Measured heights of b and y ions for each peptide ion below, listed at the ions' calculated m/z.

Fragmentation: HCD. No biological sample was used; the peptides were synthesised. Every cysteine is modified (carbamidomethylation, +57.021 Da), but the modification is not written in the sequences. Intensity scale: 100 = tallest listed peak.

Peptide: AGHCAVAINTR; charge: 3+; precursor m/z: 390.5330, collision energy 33
(390.210 100%) y3
(574.331 52%) y5
(503.294 38%) y4
(497.193 28%) b5
(175.119 22%) y1
(426.155 16%) b4
(596.261 16%) b6
(266.125 12%) b3
(276.167 11%) y2
(667.298 9%) b7
(249.100 2%) b5^2
(252.150 2%) y4^2
(673.399 2%) y6

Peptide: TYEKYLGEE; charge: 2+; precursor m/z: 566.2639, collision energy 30
(867.409 100%) y7
(148.060 74%) y1
(265.118 51%) b2
(738.367 33%) y6
(798.403 19%) b6
(855.425 14%) b7
(334.124 12%) y3
(685.319 12%) b5
(984.467 11%) b8
(1030.473 11%) y8
(394.161 9%) b3
(610.272 9%) y5
(515.740 6%) y8^2
(277.103 3%) y2

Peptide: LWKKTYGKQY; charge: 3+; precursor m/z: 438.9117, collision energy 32
(182.081 100%) y1
(508.282 77%) y8^2
(601.322 75%) y9^2
(439.250 58%) b7^2
(887.462 32%) y7
(300.171 29%) b2
(495.256 29%) y4
(310.140 24%) y2
(759.367 19%) y6
(438.235 15%) y3
(503.298 15%) b8^2
(658.320 14%) y5
(444.235 11%) y7^2
(567.327 9%) b9^2
(1015.557 6%) y8
(329.208 5%) b5^2
(329.663 4%) y5^2
(278.684 3%) b4^2
(556.361 3%) b4
(657.408 2%) b5
(1005.588 2%) b8
(380.187 1%) y6^2
(410.739 1%) b6^2

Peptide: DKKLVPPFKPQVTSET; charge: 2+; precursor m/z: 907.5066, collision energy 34
(584.377 100%) b5
(1230.636 96%) y11
(485.308 56%) b4
(761.368 36%) y7
(244.129 33%) b2
(372.224 31%) b3
(889.463 10%) y8
(1133.584 8%) y10
(1329.705 5%) y12
(681.429 4%) b6
(1036.531 4%) y9
(536.256 3%) y5
(249.108 2%) y2
(437.188 2%) y4
(615.822 2%) y11^2
(783.456 2%) b14^2
(847.977 2%) b15^2
(925.551 2%) b8
(120.066 1%) y1
(336.140 1%) y3
(689.416 1%) b12^2
(1053.646 1%) b9

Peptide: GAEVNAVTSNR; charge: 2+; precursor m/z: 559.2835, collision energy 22
(761.390 100%) y7
(477.242 78%) y4
(576.310 62%) y5
(258.108 50%) b3
(647.347 40%) y6
(357.177 33%) b4
(860.458 26%) y8
(542.257 25%) b6
(376.194 20%) y3
(129.066 18%) b2
(495.254 17%) y9^2
(641.325 15%) b7
(471.220 10%) b5
(430.733 8%) y8^2
(289.162 6%) y2
(742.373 6%) b8
(989.501 4%) y9
(175.119 2%) y1
(381.199 1%) y7^2
(530.773 1%) y10^2
(829.405 1%) b9

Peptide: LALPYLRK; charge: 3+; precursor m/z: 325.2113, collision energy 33
(579.361 100%) y4
(676.414 90%) y5
(338.711 57%) y5^2
(416.298 41%) y3
(147.113 29%) y1
(185.128 17%) b2
(303.214 9%) y2
(290.184 2%) y4^2
(395.253 2%) y6^2

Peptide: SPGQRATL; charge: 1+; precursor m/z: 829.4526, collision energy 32
(526.273 100%) b5
(370.172 58%) b4
(698.358 36%) b7
(645.368 29%) y6
(742.421 26%) y7
(597.310 17%) b6
(460.288 16%) y4
(185.092 15%) b2

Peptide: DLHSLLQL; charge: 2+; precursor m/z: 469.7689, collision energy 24
(679.377 100%) b6
(807.436 58%) b7
(132.102 52%) y1
(566.293 47%) b5
(404.222 43%) b7^2
(260.160 21%) y2
(340.192 17%) b6^2
(453.209 7%) b4
(366.177 5%) b3
(373.245 3%) y3

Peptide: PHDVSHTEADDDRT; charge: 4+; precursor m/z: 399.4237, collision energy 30
(391.194 100%) y3
(506.221 83%) y4
(452.201 69%) b8^2
(235.119 59%) b2
(276.167 56%) y2
(387.680 31%) b7^2
(487.720 31%) b9^2
(337.156 26%) b6^2
(120.066 19%) y1
(621.247 18%) y5
(350.146 17%) b3
(536.246 15%) b5
(545.233 15%) b10^2
(673.305 7%) b6
(253.614 6%) y4^2
(301.803 6%) b8^3
(449.214 4%) b4